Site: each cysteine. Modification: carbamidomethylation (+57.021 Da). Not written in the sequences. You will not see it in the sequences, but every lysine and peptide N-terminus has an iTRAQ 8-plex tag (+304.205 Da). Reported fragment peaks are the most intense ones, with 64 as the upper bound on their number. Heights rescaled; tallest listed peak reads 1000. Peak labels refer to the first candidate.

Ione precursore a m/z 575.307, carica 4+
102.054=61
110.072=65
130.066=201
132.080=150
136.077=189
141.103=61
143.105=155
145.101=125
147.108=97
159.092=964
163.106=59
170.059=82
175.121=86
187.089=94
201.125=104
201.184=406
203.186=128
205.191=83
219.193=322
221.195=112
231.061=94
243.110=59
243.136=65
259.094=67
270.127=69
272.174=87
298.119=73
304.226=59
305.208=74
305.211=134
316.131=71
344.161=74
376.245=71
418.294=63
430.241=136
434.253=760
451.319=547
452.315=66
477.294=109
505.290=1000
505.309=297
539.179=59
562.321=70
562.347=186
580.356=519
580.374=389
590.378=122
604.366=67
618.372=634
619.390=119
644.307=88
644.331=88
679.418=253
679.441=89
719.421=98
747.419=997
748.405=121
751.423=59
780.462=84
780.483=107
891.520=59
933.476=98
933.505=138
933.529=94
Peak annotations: y1 = 451.32 | y2 = 580.36 | y3 = 679.42 | y4 = 780.48 | b1 = 434.25 | b2 = 505.29 | b3 = 618.37 | b4 = 747.42 | b5 = 933.51 | y2-H2O = 562.35 | y5-NH3 = 891.52 | a2 = 477.29 | a3 = 590.38 | a4 = 719.42 | internal-DD = 231.06 | internal-NQ = 243.11 | immonium E = 102.05 | immonium W = 159.09 | cleaved tag = 305.21
Hits:
* EALEWLDDNQTVEK 0.99
Modifications: only the fixed ones; Chemical formula: C87[13C]14H160N24[15N]2O34; Theoretical neutral mass: 2297.2001 Da; Bonds covered: 9 of 13; Neutral mass: 2297.199 Da; Order taken from the database: L6-Q10

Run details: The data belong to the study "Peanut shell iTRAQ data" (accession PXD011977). The analysed material came from Arachis hypogaea. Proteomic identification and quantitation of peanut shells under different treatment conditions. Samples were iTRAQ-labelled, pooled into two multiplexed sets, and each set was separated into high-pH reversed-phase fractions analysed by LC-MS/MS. enzyme=trypsin. The measurements were made on TripleTOF 5600.